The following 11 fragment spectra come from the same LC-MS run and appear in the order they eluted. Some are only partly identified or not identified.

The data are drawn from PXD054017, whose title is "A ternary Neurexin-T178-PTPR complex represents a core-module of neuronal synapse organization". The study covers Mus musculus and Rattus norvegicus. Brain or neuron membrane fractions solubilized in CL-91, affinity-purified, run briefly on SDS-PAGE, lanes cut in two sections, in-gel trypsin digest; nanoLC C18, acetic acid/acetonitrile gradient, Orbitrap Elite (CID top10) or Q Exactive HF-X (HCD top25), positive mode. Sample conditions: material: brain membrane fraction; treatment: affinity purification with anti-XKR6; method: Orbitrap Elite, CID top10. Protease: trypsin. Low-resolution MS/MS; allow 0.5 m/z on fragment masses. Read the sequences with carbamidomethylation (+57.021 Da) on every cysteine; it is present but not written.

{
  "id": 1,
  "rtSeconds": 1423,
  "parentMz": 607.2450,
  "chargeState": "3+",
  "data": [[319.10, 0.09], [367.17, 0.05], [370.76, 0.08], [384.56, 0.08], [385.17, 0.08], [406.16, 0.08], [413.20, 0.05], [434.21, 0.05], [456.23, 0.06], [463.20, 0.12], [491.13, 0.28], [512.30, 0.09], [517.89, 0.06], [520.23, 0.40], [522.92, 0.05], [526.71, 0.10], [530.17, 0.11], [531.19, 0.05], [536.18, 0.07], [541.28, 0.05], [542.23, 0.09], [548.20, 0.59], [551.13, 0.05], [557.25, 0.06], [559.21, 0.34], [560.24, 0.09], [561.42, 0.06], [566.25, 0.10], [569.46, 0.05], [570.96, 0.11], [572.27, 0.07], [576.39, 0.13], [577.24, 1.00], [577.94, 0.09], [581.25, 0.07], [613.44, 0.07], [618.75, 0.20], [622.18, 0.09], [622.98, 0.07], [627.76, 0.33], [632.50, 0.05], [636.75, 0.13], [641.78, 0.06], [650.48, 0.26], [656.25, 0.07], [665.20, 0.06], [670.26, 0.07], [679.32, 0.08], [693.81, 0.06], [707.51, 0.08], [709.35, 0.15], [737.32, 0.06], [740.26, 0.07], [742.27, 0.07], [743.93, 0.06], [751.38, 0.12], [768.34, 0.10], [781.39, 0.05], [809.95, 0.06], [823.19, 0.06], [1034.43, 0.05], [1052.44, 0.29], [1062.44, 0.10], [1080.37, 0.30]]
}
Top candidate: not identified

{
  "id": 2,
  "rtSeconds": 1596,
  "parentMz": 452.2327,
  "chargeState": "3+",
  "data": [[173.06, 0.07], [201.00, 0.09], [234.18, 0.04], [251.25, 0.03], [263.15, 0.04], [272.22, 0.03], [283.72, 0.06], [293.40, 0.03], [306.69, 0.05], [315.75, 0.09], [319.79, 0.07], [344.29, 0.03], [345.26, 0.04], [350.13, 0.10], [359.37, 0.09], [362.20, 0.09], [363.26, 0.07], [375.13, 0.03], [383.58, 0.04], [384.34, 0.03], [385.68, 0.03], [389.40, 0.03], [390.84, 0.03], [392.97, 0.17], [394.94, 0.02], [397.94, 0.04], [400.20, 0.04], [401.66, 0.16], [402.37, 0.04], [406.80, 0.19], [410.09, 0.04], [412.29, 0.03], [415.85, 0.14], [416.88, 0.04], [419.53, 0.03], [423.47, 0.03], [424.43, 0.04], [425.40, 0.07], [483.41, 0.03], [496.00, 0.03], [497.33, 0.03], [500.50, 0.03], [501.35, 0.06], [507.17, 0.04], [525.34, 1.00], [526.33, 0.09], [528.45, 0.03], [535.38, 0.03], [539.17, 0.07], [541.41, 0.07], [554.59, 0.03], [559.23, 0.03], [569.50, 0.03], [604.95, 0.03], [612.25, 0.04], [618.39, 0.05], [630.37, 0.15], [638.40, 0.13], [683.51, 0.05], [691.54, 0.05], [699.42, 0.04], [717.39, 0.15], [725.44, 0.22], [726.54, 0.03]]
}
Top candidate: SK[Methyl]AEAESLYQSK
Assignment confidence: 50%
Competing matches: SKAE[Methyl]AESLYQSK (40%); anything else (10%)
The fragments leave the site open.
Marked peaks (first sequence):
y2	234.18
y3	362.20
y4	525.34
y5	638.40
y6	725.44
b5	501.35
b6	630.37
b6++	315.75
b7	717.39
b7++	359.37
b8++	415.85
y3-H2O	344.29
b4-H2O	412.29
b7-H2O++	350.13
b8-H2O++	406.80
y4 M+1	526.33
y6 M+1	726.54

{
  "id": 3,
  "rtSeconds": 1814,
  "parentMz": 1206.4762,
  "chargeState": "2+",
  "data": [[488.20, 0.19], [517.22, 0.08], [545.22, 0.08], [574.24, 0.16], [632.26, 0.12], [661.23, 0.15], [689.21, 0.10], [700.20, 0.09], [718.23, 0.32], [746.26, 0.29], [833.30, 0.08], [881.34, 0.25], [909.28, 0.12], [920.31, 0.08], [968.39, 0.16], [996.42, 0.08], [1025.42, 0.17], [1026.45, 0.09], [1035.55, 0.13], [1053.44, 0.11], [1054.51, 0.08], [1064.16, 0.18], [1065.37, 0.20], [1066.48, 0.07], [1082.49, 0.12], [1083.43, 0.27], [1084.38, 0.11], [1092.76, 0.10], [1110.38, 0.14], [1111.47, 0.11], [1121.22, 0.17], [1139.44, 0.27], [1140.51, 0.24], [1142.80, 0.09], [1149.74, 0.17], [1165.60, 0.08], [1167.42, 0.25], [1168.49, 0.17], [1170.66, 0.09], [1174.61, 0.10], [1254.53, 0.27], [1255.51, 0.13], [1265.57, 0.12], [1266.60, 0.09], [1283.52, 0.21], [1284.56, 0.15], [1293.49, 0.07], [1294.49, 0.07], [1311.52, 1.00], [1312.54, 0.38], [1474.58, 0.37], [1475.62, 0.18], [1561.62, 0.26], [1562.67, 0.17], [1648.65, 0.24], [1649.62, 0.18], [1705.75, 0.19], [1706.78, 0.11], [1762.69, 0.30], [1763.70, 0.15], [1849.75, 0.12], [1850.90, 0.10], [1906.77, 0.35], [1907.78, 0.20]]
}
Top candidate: unassigned

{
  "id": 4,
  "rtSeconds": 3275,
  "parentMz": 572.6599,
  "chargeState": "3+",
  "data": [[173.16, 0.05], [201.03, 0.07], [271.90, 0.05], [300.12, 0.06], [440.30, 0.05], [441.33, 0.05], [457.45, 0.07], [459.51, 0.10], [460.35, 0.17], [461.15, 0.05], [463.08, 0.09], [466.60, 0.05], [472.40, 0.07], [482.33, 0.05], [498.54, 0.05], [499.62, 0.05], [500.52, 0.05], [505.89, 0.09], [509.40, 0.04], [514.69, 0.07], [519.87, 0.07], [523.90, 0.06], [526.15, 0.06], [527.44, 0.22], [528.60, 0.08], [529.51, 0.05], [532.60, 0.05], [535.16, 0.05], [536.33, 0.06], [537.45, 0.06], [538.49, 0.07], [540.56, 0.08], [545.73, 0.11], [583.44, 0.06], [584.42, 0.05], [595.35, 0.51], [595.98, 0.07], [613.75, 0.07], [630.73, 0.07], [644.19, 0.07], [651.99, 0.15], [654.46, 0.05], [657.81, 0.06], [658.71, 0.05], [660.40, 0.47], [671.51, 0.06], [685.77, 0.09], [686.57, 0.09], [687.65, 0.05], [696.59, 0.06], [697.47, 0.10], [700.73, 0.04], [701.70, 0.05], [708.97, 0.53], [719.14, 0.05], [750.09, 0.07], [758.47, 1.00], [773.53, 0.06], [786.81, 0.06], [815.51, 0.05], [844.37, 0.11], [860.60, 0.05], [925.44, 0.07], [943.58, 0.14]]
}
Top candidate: SLVNLGGSKSISIS[Formyl]VAR
Assignment confidence: 80%
Competing matches: SLVNLGGSKSIS[Formyl]ISVAR (5%); anything else (15%)
The fragments leave the site open.
Marked peaks (first sequence):
y4	460.35
y6	660.40
y7	773.53
y8	860.60
y10++	538.49
y12++	595.35
y13++	651.99
y14++	708.97
y15++	758.47
b5	527.44
b10	943.58
b10++	472.40
b5-H2O	509.40
y4 M+1	461.15
b5 M+1	528.60

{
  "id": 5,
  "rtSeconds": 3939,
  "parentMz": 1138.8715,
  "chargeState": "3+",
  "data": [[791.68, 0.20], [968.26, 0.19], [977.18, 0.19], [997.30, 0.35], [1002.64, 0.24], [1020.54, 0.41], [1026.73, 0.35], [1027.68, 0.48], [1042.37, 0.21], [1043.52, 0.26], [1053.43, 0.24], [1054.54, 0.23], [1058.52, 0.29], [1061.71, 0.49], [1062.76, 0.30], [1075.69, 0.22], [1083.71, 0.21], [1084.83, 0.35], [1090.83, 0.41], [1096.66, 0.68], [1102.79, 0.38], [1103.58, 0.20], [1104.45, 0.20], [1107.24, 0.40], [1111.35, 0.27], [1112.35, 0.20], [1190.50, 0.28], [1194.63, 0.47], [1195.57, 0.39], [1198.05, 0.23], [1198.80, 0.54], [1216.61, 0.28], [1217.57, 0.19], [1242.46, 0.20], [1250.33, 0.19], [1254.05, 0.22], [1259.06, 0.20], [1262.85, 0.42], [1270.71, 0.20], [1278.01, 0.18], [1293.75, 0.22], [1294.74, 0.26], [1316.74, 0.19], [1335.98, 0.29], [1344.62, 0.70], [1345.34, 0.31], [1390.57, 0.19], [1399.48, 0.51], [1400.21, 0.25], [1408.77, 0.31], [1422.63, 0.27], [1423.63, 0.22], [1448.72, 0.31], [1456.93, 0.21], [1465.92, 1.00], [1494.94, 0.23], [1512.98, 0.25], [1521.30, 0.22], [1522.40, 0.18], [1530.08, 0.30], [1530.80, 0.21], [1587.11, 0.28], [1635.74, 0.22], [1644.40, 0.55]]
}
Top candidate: KDIENQYETQITQIEHEVSSSGQEVQSSAK and a sodium ion in place of a proton (+21.982 Da), position not fixed by the fragments
Assignment confidence: 40%
Competing matches: anything else (60%)
Marked peaks:
y12	1194.63
y13	1293.75
y14	1422.63
y20++	1083.71
y23++	1262.85
y27++	1530.08
y29+++	1096.66
b16++	997.30
b17++	1061.71
b18++	1111.35
y10 or b8	1020.54
y22++ or b20++	1198.05
y24++ or b11-H2O	1344.62
y12 M+1	1195.57
y14 M+1	1423.63

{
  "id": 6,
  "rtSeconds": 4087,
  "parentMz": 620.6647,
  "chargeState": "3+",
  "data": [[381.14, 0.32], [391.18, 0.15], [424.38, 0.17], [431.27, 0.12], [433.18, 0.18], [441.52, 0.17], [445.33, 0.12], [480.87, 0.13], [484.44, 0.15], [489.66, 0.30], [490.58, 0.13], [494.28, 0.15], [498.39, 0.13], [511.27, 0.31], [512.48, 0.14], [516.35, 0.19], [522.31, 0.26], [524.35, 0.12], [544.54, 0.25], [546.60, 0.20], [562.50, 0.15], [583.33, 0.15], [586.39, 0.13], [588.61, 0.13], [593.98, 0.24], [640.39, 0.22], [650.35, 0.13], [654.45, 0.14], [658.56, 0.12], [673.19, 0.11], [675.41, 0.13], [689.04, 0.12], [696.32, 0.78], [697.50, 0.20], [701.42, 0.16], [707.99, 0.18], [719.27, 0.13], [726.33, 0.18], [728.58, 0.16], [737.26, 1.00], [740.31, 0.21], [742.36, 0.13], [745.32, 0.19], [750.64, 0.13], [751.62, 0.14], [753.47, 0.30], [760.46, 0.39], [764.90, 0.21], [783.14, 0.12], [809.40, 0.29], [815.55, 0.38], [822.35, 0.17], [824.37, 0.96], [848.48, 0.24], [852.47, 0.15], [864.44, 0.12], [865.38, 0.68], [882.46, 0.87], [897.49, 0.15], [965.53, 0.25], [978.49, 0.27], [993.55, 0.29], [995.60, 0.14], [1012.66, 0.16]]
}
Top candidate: VLQGLEIELQSQLS[Formyl]M[Oxidation]K
Assignment confidence: 65%
Competing matches: VLQGLEIELQS[Formyl]QLSM[Oxidation]K (15%); anything else (20%)
The fragments leave the site open.
Marked peaks (first sequence):
y4	522.31
y5	650.35
y6	737.26
y7	865.38
y8	978.49
y11++	675.41
y13++	760.46
y14++	824.37
b5	511.27
b6	640.39
b7	753.47
b8	882.46
b9	995.60
b9++	498.39
b10++	562.50
y3-H2O	391.18
y14-H2O++	815.55
b5-NH3	494.28
b8-H2O	864.44

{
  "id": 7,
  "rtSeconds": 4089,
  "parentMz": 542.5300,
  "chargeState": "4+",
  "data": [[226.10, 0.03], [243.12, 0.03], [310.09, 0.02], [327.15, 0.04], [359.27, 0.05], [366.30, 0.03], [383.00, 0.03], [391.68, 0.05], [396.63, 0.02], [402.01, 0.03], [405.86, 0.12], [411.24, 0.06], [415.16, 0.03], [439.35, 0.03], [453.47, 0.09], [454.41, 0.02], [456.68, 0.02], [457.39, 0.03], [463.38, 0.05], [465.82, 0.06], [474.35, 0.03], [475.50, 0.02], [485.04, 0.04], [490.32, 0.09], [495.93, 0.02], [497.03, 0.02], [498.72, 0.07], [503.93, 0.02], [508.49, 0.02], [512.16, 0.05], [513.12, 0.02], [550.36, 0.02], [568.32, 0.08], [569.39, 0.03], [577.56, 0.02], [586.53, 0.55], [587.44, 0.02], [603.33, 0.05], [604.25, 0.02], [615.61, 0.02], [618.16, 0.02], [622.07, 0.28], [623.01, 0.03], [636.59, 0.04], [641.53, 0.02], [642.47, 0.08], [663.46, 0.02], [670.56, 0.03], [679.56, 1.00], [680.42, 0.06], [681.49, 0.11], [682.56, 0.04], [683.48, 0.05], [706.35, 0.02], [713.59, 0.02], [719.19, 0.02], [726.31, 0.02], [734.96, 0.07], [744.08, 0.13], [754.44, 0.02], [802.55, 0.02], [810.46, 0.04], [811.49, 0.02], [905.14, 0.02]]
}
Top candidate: no peptide assigned

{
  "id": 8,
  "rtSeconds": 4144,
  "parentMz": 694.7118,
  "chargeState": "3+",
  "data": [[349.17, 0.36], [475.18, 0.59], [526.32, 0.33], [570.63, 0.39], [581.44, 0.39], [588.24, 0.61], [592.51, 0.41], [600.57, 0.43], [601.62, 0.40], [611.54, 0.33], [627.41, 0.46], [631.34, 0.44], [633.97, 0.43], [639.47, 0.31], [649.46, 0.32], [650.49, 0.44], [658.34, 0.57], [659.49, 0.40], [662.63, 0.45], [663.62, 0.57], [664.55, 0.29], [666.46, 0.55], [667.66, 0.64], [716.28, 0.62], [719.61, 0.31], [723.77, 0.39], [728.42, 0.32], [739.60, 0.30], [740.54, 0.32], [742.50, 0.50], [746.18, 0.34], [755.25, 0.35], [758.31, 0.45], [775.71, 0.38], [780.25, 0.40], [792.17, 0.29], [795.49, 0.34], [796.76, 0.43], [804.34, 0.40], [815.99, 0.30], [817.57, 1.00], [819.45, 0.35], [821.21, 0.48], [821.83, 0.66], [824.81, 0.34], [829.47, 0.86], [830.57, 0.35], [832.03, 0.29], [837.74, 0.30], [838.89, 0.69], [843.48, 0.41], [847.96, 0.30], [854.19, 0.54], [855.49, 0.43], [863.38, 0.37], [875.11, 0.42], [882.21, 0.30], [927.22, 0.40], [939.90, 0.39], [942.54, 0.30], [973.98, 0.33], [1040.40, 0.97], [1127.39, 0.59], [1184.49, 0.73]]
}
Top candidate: [Formyl]-ILTATVDNANVLLQIDNAR
Assignment confidence: 35%
Competing matches: anything else (65%)
Marked peaks:
y4	475.18
y5	588.24
y6	716.28
y7	829.47
y8	942.54
y13++	728.42
b7	742.50
b6 or b12++	627.41
y7 M+1	830.57

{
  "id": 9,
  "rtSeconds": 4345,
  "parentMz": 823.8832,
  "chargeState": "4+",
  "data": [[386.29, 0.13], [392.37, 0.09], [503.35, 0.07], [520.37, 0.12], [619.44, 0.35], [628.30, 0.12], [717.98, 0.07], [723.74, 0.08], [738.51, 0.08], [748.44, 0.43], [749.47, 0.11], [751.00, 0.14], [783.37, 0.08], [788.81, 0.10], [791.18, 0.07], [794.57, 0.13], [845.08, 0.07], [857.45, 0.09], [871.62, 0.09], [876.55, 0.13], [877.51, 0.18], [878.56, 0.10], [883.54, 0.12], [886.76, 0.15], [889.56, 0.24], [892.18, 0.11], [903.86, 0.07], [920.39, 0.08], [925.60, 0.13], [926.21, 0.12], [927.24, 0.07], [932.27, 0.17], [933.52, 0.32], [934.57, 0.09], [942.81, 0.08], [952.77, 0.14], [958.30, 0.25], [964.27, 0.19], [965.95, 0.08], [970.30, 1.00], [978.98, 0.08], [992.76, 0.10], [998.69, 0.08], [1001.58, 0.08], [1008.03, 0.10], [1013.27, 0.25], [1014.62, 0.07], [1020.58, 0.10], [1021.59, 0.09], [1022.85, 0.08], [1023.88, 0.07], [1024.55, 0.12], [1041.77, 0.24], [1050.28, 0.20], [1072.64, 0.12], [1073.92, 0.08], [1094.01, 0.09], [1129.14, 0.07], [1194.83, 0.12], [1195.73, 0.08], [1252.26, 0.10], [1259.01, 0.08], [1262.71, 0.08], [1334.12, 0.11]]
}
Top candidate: [Formyl]-DIENQYETQITQIEHEVSSSGQEVQSSAK
Assignment confidence: 85%
Competing matches: anything else (15%)
Theoretical neutral mass: 3291.5015 Da
Error: +0.7 ppm
Share of listed intensity explained: 29%
Bonds covered: 14 of 28
Marked peaks:
y4	392.37
y5	520.37
y6	619.44
y7	748.44
y8	876.55
y9	933.52
y10	1020.58
y16++	845.08
y20++	1072.64
b3	386.29
b5	628.30
b7	920.39
b10	1262.71
b17++	1050.28
y5-NH3	503.35
y7 M+1	749.47
y9 M+1	934.57

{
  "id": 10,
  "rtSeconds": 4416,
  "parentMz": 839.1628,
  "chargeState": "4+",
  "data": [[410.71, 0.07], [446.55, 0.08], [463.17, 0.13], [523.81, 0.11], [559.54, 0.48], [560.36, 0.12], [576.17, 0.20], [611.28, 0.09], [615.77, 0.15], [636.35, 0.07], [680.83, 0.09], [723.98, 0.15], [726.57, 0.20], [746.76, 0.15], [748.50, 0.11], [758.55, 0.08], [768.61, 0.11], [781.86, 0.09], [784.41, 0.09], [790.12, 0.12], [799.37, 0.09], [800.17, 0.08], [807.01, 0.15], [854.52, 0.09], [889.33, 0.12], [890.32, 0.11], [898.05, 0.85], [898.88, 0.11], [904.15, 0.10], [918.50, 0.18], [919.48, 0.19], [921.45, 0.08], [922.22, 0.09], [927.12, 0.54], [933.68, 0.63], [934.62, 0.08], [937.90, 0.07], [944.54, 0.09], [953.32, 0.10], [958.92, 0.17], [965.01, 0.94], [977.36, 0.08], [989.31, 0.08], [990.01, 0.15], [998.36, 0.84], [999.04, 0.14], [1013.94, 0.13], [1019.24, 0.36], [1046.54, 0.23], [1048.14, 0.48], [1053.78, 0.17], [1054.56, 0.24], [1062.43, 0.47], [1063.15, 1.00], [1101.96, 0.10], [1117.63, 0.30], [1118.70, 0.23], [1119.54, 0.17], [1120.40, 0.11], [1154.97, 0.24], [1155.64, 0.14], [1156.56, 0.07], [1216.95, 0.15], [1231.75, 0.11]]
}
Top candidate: [Formyl]-LASYLDKVQALEEANNDLENKIQDWYDK
Assignment confidence: 40%
Competing matches: LAS[Formyl]YLDKVQALEEANNDLENKIQDWYDK (40%); anything else (20%)
The fragments leave the site open.
Marked peaks (first sequence):
y4	611.28
y6	854.52
y11++	726.57
y14++	898.05
y15++	933.68
y16++	998.36
y17++	1062.43
y23+++	927.12
y25+++	1019.24
y26+++	1048.14
b4	463.17
b7++	410.71
b8	918.50
b9	1046.54
b9++	523.81
b10	1117.63
b10++	559.54
b25+++	977.36
b10 M+1	1118.70

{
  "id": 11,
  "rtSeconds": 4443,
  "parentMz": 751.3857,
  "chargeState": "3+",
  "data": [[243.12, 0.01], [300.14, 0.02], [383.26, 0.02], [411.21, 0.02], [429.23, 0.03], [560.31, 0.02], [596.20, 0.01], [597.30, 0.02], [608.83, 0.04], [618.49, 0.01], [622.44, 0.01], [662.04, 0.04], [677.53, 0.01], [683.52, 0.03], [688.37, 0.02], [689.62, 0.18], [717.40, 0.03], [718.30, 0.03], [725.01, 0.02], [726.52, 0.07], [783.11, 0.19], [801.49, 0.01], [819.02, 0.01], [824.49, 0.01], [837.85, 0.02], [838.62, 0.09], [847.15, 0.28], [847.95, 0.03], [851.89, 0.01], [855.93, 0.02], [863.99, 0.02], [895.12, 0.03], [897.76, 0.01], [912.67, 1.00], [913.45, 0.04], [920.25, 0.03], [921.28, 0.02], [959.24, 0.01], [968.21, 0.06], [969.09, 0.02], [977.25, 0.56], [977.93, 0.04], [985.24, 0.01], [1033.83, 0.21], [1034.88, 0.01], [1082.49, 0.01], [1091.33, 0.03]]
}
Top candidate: ADLEMQIESLT[Formyl]EELAYLKK
Assignment confidence: 60%
Competing matches: ADLEMQIES[Formyl]LTEELAYLKK (25%); anything else (15%)
The fragments leave the site open.
Marked peaks (first sequence):
y11++	662.04
y12++	726.52
y13++	783.11
y14++	847.15
y15++	912.67
y15+++	608.83
y16++	977.25
y17++	1033.83
y17+++	689.62
y18++	1091.33
b4	429.23
b5	560.31
y16-H2O++	968.21
b4-H2O	411.21